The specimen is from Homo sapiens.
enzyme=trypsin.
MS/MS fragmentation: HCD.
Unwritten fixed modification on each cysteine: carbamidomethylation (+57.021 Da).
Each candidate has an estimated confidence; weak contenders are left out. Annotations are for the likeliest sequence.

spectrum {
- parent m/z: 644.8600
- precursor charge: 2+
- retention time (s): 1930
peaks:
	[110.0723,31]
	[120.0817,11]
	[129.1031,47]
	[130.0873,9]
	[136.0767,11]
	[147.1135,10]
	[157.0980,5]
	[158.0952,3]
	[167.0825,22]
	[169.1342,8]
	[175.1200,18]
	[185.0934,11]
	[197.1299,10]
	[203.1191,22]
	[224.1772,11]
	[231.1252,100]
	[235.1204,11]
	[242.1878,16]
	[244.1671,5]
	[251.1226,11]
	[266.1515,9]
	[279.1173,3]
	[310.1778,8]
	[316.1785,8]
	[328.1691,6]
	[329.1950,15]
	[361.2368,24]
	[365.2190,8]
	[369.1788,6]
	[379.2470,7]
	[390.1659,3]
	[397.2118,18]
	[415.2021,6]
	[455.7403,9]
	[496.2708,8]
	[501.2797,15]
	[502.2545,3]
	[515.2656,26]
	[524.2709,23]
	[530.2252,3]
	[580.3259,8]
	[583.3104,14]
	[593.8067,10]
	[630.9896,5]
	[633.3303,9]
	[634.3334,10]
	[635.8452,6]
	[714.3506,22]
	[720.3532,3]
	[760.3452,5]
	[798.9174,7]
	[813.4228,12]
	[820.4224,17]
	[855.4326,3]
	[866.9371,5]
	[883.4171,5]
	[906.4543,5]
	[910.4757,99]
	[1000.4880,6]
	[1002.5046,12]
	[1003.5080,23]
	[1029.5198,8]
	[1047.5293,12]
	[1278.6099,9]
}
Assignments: y1 147.1135, y2 310.1778, y3 397.2118, y5 583.3104, y6 714.3506, y7 813.4228, y8 910.4757, y8^2 455.7403, y9 1047.5293, y9^2 524.2709, b2 242.1878, b3 379.2470, y1-18 129.1031, y1-17 130.0873, y9-18 1029.5198, y9-18^2 515.2656, b2-18 224.1772, b3-18 361.2368, internal-PV-28 169.1342, internal-PV 197.1299, internal-HP 235.1204, internal-PVM 328.1691, internal-PVMS 415.2021, Imm-H 110.0723, Imm-Y 136.0767
Peptide matches:
1. LKHPVMSVSYK 99%
Chemical formula: C59H97N15O15S | Precursor error: +3.5 ppm | Matched intensity: 51% | Bond coverage: 8 of 10 | Species: Homo sapiens | Residues the ladder does not order: L1-K2, S7-V8